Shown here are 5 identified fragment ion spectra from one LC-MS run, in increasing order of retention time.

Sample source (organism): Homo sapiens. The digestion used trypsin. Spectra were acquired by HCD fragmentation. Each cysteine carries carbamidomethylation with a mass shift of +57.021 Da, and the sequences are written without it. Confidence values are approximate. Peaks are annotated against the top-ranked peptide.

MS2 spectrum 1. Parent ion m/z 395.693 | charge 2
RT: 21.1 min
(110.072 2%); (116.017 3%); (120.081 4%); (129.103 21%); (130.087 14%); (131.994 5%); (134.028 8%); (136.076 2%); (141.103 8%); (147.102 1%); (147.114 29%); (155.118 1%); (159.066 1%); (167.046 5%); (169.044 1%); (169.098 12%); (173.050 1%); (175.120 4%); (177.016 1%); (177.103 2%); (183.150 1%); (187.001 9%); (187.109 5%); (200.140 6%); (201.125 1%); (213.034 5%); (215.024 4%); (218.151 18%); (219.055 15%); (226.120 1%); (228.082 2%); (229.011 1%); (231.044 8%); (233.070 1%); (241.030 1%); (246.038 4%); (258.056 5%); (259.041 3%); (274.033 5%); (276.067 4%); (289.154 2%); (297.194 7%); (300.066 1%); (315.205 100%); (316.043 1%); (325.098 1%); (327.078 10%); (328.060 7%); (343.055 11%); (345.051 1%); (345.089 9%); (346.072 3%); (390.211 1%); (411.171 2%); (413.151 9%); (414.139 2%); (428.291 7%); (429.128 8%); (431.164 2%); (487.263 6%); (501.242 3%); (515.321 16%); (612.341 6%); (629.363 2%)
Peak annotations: y3 (315.205) | y1 (147.114) | y1-18 (129.103) | y2 (218.151) | y5 (515.321) | y1-17 (130.087) | internal PA (169.098) | b3-18 (345.089) | internal PA-28 (141.103) | y4 (428.291) | y3-18 (297.194) | y2-18 (200.140) | y6-18 (612.341) | b2-18 (258.056) | b2 (276.067) | b2-17 (259.041) | b3-17 (346.072) | y2-17 (201.125)
Best match: CN[Deamidated]SLPAK (prob. 99%)
Modified residues: deamidation on N2
Protein: Vacuolar protein sorting-associated protein 29 (VPS29, Q9UBQ0)
Precursor neutral mass: 789.371 Da

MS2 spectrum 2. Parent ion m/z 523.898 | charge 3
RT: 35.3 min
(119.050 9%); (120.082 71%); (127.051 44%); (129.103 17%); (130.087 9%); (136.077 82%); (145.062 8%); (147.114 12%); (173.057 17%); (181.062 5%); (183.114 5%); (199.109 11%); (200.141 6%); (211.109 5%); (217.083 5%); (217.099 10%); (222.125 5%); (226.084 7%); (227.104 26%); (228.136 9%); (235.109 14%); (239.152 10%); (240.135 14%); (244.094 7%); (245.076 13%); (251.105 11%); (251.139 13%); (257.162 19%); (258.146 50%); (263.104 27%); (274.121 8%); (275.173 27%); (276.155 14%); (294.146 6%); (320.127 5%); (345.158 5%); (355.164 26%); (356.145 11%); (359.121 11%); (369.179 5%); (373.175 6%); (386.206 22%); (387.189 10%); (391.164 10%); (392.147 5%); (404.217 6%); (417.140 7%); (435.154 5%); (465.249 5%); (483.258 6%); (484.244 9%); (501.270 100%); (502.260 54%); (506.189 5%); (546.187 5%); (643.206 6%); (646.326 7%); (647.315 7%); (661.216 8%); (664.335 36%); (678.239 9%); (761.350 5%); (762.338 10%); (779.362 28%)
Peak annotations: y4 (501.270) | imm. Y (136.077) | imm. F (120.082) | y2-17 (258.146) | y5 (664.335) | y6 (779.362) | y2 (275.173) | internal DF (263.104) | internal PE (227.104) | internal PEQ (355.164) | y3-18 (386.206) | y2-18 (257.162) | y1-18 (129.103) | b2 (173.057) | internal DF-28 (235.109) | internal DE (245.076) | y4^2 (251.139) | y1 (147.114) | internal DEN (359.121) | internal PE-28 (199.109) | y3-17 (387.189) | y6-17 (762.338) | y4-17 (484.244) | y1-17 (130.087) | internal NL (228.136) | b6 (678.239) | b6-17 (661.216) | a2 (145.062) | internal EN-18 (226.084) | y5-18 (646.326) | internal EN (244.094) | b4-18 (417.140) | internal NL-28 (200.141) | y3 (404.217) | y4-18 (483.258) | b5-18 (546.187) | y6-18 (761.350) | b4 (435.154) | internal FDE (392.147) | b3 (320.127) | internal FDEN (506.189) | internal DE-28 (217.083)
Best match: GDFDENLN[Deamidated]YPEQK (prob. 99%)
Modified residues: deamidation on N8
Protein: Vacuolar protein sorting-associated protein 29 (VPS29, Q9UBQ0)
Precursor neutral mass: 1568.672 Da

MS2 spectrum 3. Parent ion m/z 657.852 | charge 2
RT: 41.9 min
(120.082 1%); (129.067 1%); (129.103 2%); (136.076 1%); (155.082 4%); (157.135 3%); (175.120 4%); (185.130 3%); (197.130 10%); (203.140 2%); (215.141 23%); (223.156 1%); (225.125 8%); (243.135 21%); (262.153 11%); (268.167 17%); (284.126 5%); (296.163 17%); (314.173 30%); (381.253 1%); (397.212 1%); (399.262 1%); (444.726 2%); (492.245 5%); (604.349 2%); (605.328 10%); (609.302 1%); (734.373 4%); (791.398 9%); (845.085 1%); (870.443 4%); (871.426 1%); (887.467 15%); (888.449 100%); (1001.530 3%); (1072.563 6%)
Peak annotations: y8 (888.449) | b3 (314.173) | a2 (215.141) | b2 (243.135) | b3-18 (296.163) | internal LPG (268.167) | y2 (262.153) | y5 (605.328) | y7 (791.398) | b2-18 (225.125) | y10 (1072.563) | internal PGE (284.126) | y4 (492.245) | y1 (175.120) | internal PG (155.082) | y8-18 (870.443) | y6 (734.373) | internal LA (185.130) | internal LA-28 (157.135) | y9 (1001.530) | y8^2 (444.726) | internal LPGE (397.212) | y8-17 (871.426)
Best match: ELALPGELTQ[Deamidated]SR (prob. 99%)
Modified residues: deamidation on Q10
Protein: Vacuolar protein sorting-associated protein 26A (VPS26A, O75436)
Precursor neutral mass: 1313.689 Da

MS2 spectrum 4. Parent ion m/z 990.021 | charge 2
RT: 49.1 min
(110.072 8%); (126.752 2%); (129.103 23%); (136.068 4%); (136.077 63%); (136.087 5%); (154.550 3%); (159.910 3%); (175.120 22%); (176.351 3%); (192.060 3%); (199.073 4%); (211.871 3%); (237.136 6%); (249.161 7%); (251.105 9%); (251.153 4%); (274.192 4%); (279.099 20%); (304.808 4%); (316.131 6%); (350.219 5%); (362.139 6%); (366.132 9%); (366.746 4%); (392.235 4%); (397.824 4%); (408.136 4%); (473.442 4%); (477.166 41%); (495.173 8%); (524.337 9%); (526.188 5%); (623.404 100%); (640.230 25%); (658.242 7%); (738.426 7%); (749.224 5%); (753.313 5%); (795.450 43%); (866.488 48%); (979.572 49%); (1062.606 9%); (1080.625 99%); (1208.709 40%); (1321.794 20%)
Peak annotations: y5 (623.404) | y10 (1080.625) | imm. Y (136.077) | y9 (979.572) | y8 (866.488) | y7 (795.450) | b4-18 (477.166) | y11 (1208.709) | b5-18 (640.230) | y1 (175.120) | y12 (1321.794) | internal YD (279.099) | y4 (524.337) | y10-18 (1062.606) | internal SY (251.105) | internal SYD (366.132) | imm. H (110.072) | b4 (495.173) | y6 (738.426) | b5 (658.242) | internal VH (237.136) | b3-18 (362.139) | b6-18 (753.313) | internal VHI (350.219) | y2 (274.192) | internal HI (251.153) | b2-18 (199.073)
Best match: ESYDYLKTLAGDVHIVR (prob. 99%)
Modified residues: none
Protein: Vacuolar protein sorting-associated protein 29 (VPS29, Q9UBQ0)
Precursor neutral mass: 1978.027 Da

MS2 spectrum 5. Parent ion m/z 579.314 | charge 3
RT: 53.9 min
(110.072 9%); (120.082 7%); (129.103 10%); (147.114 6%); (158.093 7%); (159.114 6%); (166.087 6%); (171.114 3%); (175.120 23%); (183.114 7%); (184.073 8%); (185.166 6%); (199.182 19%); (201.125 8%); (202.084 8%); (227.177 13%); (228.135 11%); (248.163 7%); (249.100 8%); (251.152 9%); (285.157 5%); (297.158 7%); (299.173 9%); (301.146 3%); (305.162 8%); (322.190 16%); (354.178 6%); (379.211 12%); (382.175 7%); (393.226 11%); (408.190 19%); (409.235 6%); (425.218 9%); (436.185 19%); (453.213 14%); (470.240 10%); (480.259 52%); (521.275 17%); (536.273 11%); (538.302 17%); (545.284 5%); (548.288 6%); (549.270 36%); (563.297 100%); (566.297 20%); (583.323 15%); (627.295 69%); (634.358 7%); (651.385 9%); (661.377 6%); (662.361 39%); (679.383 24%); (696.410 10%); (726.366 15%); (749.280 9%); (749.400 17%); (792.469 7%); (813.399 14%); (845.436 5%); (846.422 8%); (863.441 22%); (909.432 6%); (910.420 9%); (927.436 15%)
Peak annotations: y5-64 (563.297) | y5 (627.295) | y4 (480.259) | y6-64 (662.361) | b7-17 (679.383) | y1 (175.120) | y8-64 (863.441) | b6-17 (566.297) | internal LL-28 (199.182) | y7-64 (749.400) | y2 (322.190) | b6 (583.323) | y8 (927.436) | y6 (726.366) | b5-17 (453.213) | y7 (813.399) | internal LL (227.177) | y3 (393.226) | internal LN (228.135) | b5 (470.240) | b7 (696.410) | internal NAL (299.173) | y8-17 (910.420) | internal NS-18 (184.073) | internal NS (202.084) | y2-17 (305.162) | b4-17 (382.175) | imm. F (120.082) | y1-17 (158.093) | b8-17 (792.469) | y8-18 (909.432) | b3 (285.157) | b2 (171.114)
Best match: LGNNALLLNSVM[Oxidation]SAFR (prob. 99%)
Modified residues: oxidation on M12
Protein: VPS35 endosomal protein-sorting factor-like (VPS35L, Q7Z3J2)
Precursor neutral mass: 1734.920 Da